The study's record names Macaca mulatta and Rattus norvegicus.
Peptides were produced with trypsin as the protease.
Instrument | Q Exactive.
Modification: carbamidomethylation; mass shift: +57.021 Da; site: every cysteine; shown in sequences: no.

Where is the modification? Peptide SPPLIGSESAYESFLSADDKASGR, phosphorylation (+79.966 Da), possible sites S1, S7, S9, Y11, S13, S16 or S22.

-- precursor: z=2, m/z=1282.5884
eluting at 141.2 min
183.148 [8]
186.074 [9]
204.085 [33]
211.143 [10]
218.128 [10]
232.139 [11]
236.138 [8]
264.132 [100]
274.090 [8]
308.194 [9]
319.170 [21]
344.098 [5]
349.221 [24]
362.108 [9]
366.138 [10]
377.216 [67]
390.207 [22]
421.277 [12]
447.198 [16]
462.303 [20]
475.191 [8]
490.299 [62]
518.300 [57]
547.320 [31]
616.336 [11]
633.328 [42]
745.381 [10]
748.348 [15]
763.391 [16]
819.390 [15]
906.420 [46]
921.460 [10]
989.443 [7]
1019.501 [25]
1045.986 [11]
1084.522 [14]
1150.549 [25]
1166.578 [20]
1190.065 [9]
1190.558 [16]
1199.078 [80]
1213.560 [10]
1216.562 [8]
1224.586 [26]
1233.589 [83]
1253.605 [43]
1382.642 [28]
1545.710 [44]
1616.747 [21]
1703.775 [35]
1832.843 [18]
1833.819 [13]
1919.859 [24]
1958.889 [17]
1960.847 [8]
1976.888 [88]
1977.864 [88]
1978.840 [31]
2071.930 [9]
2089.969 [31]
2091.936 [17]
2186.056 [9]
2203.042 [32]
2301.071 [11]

Localization to S1 is in line with y23^2+ at 1199.078, y19 at 1976.888 and y21 at 2203.042; localization to S7 is not. With the modification on S1 there is a fit to y23^2+ at 1199.078, y16 at 1703.775 and y19 at 1976.888; with it on S9 there is not. The ion evidence from y23^2+ at 1199.078, y14 at 1545.710 and y19 at 1976.888 matches a modified S1 and not a modification on Y11. The modification resides on S1; written in full, S(+79.97)PPLIGSESAYESFLSADDKASGR.

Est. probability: 0.90
Peak annotations:
m/z 264.132: b3-H3PO4
m/z 1976.888: y19
m/z 1233.589: parent-H3PO4^2+
m/z 1199.078: y23^2+
m/z 377.216: b4-H3PO4
m/z 490.299: b5-H3PO4
m/z 518.300: y5
m/z 906.420: y9
m/z 1545.710: y14
m/z 1253.605: y12
m/z 633.328: y6
m/z 1703.775: y16
m/z 2203.042: y21
m/z 547.320: b6-H3PO4
m/z 2089.969: y20
m/z 1382.642: y13
m/z 1150.549: y22^2+
m/z 1019.501: y10
m/z 1919.859: y18
m/z 390.207: y4
m/z 319.170: y3
m/z 1616.747: y15
m/z 1166.578: y11
m/z 763.391: b8-H3PO4
m/z 447.198: a4
m/z 1190.558: y23-NH3^2+
m/z 819.390: y8
m/z 748.348: y7
m/z 1084.522: b11-H3PO4
m/z 421.277: internal-PPLI
m/z 232.139: y2
m/z 211.143: internal-PL
m/z 1213.560: b12-H3PO4
m/z 921.460: b10-H3PO4
m/z 362.108: b3
m/z 1190.065: y23-H2O^2+
m/z 2071.930: y20-H2O
m/z 308.194: internal-PPL
m/z 475.191: b4
m/z 183.148: internal-PL-CO
m/z 344.098: b3-H2O